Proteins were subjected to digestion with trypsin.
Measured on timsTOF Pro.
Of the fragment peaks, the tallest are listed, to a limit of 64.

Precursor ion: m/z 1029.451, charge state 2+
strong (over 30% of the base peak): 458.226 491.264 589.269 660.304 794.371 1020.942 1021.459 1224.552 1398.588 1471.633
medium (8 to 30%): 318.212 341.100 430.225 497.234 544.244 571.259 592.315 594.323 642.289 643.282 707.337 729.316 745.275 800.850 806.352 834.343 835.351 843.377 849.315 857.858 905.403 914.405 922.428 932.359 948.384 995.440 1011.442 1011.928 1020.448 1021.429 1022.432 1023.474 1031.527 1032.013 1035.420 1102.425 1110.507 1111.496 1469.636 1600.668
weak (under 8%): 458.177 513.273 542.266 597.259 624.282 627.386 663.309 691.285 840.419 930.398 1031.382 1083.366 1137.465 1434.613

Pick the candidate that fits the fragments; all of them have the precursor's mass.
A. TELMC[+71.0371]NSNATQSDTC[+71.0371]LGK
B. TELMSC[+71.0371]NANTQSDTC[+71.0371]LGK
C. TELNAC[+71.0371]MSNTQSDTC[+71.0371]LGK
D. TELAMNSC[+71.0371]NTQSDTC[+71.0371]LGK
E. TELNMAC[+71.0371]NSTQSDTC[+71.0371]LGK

Answer: E (TELNMAC[+71.0371]NSTQSDTC[+71.0371]LGK). Matched fragment ions of the b and y series: 9 for A, 9 for B, 14 for C, 11 for D and 20 for E.

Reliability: 0.99
Fragment ions:
- b4, 458.226
- y4, 491.264
- b5-H2O, 571.259
- b5, 589.269
- y5, 592.315
- b6-H2O, 642.289
- b6-NH3, 643.282
- b6, 660.304
- y12-NH3²⁺, 691.285
- y6, 707.337
- y7, 794.371
- y14²⁺, 800.850
- a7, 806.352
- b7, 834.343
- y15²⁺, 857.858
- y8-NH3, 905.403
- y16²⁺, 914.405
- y8, 922.428
- b8, 948.384
- precursor-H2O²⁺, 1020.448
- precursor-NH3²⁺, 1020.942
- y9, 1023.474
- b9, 1035.420
- y10, 1110.507
- y11, 1224.552
- y12, 1398.588
- y13, 1469.636
- y14, 1600.668